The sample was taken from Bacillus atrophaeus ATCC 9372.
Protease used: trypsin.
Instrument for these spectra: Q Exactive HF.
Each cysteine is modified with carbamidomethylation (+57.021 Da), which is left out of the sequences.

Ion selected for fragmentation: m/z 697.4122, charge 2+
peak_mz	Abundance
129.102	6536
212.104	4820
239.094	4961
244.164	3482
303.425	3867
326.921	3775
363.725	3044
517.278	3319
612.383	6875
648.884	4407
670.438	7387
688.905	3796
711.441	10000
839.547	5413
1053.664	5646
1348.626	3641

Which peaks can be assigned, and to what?
212.104 -> b2, 612.383 -> y6, 648.884 -> y12²⁺, 688.905 -> precursor-NH3²⁺, 711.441 -> y7, 839.547 -> y8, 1053.664 -> y10

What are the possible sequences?
PNETIKVVIAGPR [99%]

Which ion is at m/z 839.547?
The peak at m/z 839.547 is y8: the last 8 residues (KVVIAGPR), charge 1+.

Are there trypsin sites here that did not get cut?
Missed sites: 1, after K6.

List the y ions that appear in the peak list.
y6, y7, y8, y10 and y12.